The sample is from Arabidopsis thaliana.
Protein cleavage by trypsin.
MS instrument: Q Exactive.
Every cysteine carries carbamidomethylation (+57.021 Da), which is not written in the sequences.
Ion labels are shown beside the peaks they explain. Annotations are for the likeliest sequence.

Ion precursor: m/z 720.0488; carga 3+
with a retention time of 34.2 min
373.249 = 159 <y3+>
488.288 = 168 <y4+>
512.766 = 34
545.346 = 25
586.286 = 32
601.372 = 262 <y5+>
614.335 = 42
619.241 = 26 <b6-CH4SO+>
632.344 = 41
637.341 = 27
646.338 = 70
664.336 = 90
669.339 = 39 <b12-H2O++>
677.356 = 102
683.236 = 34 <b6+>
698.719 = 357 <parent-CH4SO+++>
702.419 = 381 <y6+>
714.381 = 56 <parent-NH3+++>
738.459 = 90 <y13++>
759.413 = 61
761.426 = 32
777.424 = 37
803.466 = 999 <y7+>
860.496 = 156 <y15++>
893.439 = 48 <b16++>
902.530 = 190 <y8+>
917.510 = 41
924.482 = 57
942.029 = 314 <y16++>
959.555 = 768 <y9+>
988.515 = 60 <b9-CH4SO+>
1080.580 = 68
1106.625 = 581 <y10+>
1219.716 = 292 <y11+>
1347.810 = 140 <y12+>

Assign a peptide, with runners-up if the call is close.
* AGM[Oxidation]YDEKKLFGVTTLDVVR (0.99)

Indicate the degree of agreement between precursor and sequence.
The expected m/z is 720.0453, making the error +4.9 ppm.

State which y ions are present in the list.
y3, y4, y5, y6, y7, y8, y9, y10, y11, y12, y13, y15 and y16.